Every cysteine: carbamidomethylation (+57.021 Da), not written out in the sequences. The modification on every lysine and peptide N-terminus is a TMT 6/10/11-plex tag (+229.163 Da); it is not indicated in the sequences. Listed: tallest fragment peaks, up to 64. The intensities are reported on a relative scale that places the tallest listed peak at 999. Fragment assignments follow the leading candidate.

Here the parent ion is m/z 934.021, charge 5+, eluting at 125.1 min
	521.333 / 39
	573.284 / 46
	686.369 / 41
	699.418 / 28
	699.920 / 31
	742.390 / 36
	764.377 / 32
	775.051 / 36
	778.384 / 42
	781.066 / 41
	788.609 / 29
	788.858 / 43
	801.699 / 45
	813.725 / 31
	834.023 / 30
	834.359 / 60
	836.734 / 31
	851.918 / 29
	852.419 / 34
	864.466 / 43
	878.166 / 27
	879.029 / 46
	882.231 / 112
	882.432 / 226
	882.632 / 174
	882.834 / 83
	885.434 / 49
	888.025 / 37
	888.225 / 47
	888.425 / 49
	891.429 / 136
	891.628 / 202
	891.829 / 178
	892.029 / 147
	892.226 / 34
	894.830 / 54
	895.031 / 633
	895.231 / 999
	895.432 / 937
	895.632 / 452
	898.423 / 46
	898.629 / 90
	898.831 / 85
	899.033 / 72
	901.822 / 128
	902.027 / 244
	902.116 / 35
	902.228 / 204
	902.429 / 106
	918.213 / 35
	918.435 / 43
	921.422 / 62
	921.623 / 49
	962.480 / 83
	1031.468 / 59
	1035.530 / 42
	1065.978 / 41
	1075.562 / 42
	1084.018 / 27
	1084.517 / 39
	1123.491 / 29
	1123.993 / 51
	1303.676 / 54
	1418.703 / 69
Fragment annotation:
521.333 → y5^2
699.418 → y8^2
1084.018 → y14^2
775.051 → y15^3
573.284 → b3
686.369 → b4
962.480 → b6
1075.562 → b7
1303.676 → b9
1418.703 → b10
778.384 → b11^2
851.918 → b12^2
1031.468 → b15^2
834.023 → b18^3
864.466 → y11-H3PO4^2
1065.978 → b16-H3PO4^2
1123.491 → b17-H3PO4^2
699.920 → y8^2 iso1
834.359 → b18^3 iso1
852.419 → b12^2 iso1
1084.517 → y14^2 iso1
1123.993 → b17-H3PO4^2 iso1
ID: NNDIFEILDDHFDEDS[Phospho]DRPEDM[Oxidation]NS[Phospho]INEHGNKK (0.90)
Modified residues: phosphorylation on S16, oxidation on M22 and phosphorylation on S24 | Matched intensity: 13% | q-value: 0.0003 | Protein match: ATP-dependent RNA helicase DDX60, putative (PF3D7_0903400, Q8I3B4) | Species: Plasmodium falciparum | Neutral mass: 4665.069 Da | Order not shown by the fragments: N1-D3, F5-E6, L8-D9, D13-D15, S16-D17, P19-S24, I25-E27, H28-K32

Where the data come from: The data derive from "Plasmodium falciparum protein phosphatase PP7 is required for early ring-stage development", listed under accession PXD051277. This one is from Plasmodium falciparum 3D7. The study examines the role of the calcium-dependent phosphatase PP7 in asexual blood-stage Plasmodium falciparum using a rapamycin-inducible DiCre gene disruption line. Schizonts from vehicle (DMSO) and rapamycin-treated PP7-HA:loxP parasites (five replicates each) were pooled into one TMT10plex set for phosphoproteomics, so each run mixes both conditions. Experimental condition: strain: 3D7 DiCre PP7-HA:loxP; material: schizonts (saponin-lysed parasite pellet); medium: RPMI 1640 with Albumax II in human erythrocytes; extract: SMOAC phosphopeptide enrichment, basic reversed-phase fractionation; tmt channels: vehicle (DMSO) vs rapamycin-induced PP7 disruption, 5 each; fraction: fraction 4. Proteolysis: trypsin. Instrument: Orbitrap Eclipse (fragmentation by CID).